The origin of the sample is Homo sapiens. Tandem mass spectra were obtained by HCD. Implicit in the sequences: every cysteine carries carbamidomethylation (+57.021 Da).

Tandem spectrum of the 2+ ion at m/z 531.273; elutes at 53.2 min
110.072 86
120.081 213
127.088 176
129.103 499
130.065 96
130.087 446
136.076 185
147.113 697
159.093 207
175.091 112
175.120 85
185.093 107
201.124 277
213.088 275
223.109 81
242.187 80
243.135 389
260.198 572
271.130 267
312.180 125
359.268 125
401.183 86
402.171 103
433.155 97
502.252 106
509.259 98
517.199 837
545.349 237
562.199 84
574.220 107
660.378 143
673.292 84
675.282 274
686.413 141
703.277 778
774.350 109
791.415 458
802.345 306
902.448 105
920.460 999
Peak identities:
y1	147.113
y2	260.198
y3	359.268
y4	545.349
y5	660.378
y6	791.415
y7	920.460
b2	271.130
b3	402.171
b4	517.199
b5	703.277
b6	802.345
y1-H2O	129.103
y1-NH3	130.087
y2-H2O	242.187
y7-H2O	902.448
a2	243.135
a5	675.282
a6	774.350
internal DWV	401.183
internal MDW	433.155
internal EMDW	562.199
imm(W)	159.093
Proposed peptide: [Acetyl]-VEMDWVLK
ID confidence: high, 99%
Modified residues: acetylation on the N-terminus | Molecular formula: C49H76N10O14S | Explained intensity: 77% | Neutral mass: 1060.531 Da | Order not shown by the fragments: none